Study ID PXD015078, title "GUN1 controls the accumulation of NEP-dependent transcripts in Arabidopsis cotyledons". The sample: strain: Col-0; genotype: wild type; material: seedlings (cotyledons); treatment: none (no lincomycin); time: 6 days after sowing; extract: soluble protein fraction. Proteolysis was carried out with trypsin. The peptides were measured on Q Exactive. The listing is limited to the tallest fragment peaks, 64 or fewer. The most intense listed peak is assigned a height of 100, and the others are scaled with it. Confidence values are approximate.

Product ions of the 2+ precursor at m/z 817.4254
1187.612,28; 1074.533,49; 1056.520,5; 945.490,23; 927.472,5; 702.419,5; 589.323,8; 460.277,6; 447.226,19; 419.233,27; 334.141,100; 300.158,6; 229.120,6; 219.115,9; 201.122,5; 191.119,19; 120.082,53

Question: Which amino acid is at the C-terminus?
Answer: K, that is, lysine.

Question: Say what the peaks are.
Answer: 460.28 -> y(4)+, 589.32 -> y(5)+ +E, 945.49 -> y(8)+ +ENI, 1074.53 -> y(9)+ +E, 1187.61 -> y(10)+ +I, 219.12 -> b(2)+ +FA, 334.14 -> b(3)+ +D, 447.23 -> b(4)+ +L, 201.12 -> y(2)-NH3+, 927.47 -> y(8)-H2O+, 1056.52 -> y(9)-H2O+, 191.12 -> a(2)+, 419.23 -> a(4)+, 229.12 -> internal DL, 300.16 -> internal ADL, 120.08 -> imm F

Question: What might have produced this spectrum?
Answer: FADLIEENIEELAK (high, 99%)